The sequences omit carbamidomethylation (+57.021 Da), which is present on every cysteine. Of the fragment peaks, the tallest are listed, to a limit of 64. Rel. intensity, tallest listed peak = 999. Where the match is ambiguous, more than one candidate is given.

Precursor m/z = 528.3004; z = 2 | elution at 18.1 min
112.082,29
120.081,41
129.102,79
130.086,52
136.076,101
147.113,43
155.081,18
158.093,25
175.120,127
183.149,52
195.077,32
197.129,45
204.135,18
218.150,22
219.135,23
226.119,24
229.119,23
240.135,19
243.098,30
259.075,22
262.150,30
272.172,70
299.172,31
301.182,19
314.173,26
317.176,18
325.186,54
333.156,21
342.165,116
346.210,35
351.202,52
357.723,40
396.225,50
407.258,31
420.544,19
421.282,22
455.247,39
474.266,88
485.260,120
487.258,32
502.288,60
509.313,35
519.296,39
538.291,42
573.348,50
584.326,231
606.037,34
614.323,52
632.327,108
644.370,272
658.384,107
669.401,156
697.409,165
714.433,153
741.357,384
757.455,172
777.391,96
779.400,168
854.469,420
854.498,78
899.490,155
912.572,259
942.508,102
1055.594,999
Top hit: (fo)-DVVIVGNRR
ID confidence: 85%
Modifications: formylation on the N-terminus; Formula: C44H78N16O14; Theoretical neutral mass: 1054.5883 Da; Precursor mass error: -2.0 ppm; Explained intensity: 41%; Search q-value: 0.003; Source protein: 40S ribosomal protein S7 (CHLRE_12g498900v5, A8JGI9); Location: 94-102; Neutral mass: 1054.586 Da
Interpreted peaks:
112.082,29 (?)
120.081,41 (?)
129.102,79 (?)
130.086,52 (?)
136.076,101 (?)
147.113,43 (?)
155.081,18 (?)
158.093,25 (y1-NH3+)
175.120,127 (y1+)
183.149,52 (?)
195.077,32 (?)
197.129,45 (?)
204.135,18 (?)
218.150,22 (?)
219.135,23 (?)
226.119,24 (?)
229.119,23 (?)
240.135,19 (?)
243.098,30 (b2+)
259.075,22 (?)
262.150,30 (?)
272.172,70 (?)
299.172,31 (?)
301.182,19 (y5++)
314.173,26 (a3+)
317.176,18 (?)
325.186,54 (?)
333.156,21 (?)
342.165,116 (b3+)
346.210,35 (?)
351.202,52 (?)
357.723,40 (y6++)
396.225,50 (?)
407.258,31 (y7++)
420.544,19 (?)
421.282,22 (?)
455.247,39 (b4+)
474.266,88 (?)
485.260,120 (y4-NH3+)
487.258,32 (?)
502.288,60 (y4+)
509.313,35 (?)
519.296,39 (prec-H2O++)
538.291,42 (?)
573.348,50 (?)
584.326,231 (y5-NH3+)
606.037,34 (?)
614.323,52 (?)
632.327,108 (?)
644.370,272 (?)
658.384,107 (?)
669.401,156 (?)
697.409,165 (y6-NH3+)
714.433,153 (y6+)
741.357,384 (?)
757.455,172 (?)
777.391,96 (?)
779.400,168 (?)
854.469,420 (?)
854.498,78 (?)
899.490,155 (?)
912.572,259 (y8+)
942.508,102 (?)
1055.594,999 (prec+)

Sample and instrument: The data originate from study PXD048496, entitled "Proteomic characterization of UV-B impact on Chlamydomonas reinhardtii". The sample was prepared from Chlamydomonas reinhardtii. Sample details: material: cells, membrane-enriched pellet; treatment: UV-B; time: 16 h; medium: High Salt Medium. Proteolysis was carried out with trypsin. The peptides were measured on Q Exactive HF.